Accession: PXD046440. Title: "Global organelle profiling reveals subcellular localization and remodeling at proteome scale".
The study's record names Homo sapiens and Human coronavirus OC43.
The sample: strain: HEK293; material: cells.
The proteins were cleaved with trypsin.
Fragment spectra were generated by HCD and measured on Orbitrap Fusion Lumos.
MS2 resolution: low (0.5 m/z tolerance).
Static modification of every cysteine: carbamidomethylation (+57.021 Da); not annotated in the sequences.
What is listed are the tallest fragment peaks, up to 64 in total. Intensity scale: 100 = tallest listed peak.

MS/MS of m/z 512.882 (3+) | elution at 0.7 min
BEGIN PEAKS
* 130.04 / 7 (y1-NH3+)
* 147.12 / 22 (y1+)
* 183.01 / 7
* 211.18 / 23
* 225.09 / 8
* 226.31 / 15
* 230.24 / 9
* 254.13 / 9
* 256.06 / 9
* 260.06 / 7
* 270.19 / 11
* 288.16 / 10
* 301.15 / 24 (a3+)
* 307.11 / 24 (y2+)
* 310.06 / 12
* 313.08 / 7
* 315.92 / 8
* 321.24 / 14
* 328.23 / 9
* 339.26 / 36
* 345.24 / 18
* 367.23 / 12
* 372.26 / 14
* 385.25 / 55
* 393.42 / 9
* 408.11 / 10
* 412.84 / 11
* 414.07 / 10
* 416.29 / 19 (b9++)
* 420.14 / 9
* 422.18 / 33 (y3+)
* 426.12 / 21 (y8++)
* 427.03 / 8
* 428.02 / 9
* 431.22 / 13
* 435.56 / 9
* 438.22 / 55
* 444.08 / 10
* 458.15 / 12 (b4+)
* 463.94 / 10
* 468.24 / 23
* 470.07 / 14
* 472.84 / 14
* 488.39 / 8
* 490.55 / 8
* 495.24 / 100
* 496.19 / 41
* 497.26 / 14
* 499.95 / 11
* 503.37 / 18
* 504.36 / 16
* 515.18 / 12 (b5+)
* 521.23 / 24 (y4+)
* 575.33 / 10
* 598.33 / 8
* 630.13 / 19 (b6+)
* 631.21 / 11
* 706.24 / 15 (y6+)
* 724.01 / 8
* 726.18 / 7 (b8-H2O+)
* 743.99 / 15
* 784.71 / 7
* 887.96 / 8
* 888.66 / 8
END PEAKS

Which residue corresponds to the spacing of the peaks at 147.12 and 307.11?
The residue mass of cysteine (C) with carbamidomethylation is 160.03, which matches the gap of 159.99.

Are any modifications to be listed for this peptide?
No, there is none to report.

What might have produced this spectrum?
{"RGDEGDGGSGQVDCK": 0.99}

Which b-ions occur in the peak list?
b4, b5, b6 and b9.